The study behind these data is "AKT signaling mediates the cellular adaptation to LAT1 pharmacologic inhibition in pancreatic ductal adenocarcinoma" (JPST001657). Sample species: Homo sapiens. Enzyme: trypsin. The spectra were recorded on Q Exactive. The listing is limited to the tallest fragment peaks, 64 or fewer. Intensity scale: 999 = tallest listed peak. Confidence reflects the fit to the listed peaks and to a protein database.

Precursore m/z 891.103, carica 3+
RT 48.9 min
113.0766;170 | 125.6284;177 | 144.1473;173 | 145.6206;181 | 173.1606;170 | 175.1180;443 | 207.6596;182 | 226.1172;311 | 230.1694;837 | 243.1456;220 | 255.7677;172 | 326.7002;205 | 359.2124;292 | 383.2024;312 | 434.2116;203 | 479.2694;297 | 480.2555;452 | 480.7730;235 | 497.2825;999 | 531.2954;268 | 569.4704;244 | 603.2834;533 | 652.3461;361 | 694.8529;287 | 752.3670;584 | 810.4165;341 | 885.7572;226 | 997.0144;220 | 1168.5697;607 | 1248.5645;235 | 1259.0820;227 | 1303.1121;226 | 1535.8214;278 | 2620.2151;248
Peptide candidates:
* (+229.16)-EEDK(+229.16)ENQGDETQGQQPPQR - 90%
PTMs: a TMT 6/10/11-plex tag on the N-terminus and a TMT 6/10/11-plex tag on K4
Molecular formula: C103[13C]8H177N31[15N]2O43
Calculated monoisotopic mass: 2670.2887 Da
Matched intensity: 60%
From protein: Y-box-binding protein 1 (YBX1, P67809)
Position in protein: 261-279
Precursor neutral mass: 2670.287 Da
Cleavage: one end was not made by the enzyme
Residues the ladder does not order: E2-D3, E5-G8, E10-Q12, G13-Q15, P16-Q18
Annotation: 497.2825 -> y4, 230.1694 -> whole tag, 1168.5697 -> y10, 752.3670 -> b9 2+, 603.2834 -> b3, 480.2555 -> y4-NH3, 175.1180 -> y1, 810.4165 -> y7, 383.2024 -> y3-NH3, 226.1172 -> internal QP, 479.2694 -> y4-H2O, 359.2124 -> b1, 694.8529 -> b8 2+, 480.7730 -> b4 2+